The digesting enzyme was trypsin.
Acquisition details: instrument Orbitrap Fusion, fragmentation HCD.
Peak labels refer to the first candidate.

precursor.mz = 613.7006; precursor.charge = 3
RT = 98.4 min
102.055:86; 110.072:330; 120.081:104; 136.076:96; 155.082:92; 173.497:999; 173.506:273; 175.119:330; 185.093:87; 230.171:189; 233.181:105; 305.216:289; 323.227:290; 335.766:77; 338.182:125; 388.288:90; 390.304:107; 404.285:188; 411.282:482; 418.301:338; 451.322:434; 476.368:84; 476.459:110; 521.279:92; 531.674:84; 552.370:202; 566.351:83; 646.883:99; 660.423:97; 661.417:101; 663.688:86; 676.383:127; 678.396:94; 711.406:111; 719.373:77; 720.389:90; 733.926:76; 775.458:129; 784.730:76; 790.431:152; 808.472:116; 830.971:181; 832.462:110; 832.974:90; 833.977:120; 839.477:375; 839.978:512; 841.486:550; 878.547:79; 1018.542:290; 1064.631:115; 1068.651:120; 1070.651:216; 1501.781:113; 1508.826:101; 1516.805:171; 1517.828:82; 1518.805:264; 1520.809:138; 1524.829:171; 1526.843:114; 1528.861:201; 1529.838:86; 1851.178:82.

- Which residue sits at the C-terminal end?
  Residue: arginine (R).

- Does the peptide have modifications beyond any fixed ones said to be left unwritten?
  Yes, record a TMTpro tag on the N-terminus and a TMTpro tag on K9.

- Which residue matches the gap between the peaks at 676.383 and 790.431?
  The residue mass of asparagine (N) is 114.043, which matches the gap of 114.048.

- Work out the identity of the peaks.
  {"imm E": 102.055, "y1": 175.119, "whole tag": 305.216, "a1": 390.304, "y4^2+": 411.282, "b1": 418.301, "y8^2+": 646.883, "b3": 676.383, "y9^2+": 711.406, "b4": 790.431, "b6": 1018.542}

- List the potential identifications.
  (tmtpro)-LEENIDTIK(tmtpro)R (high)

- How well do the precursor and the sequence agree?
  The calculated m/z equals 613.6992; accordingly, the error equals +2.2 ppm.

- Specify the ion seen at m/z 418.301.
  The annotation at m/z 418.301 is b1, which stands for the first residue (L), charge 1+.

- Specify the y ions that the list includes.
  y1, y4, y8 and y9.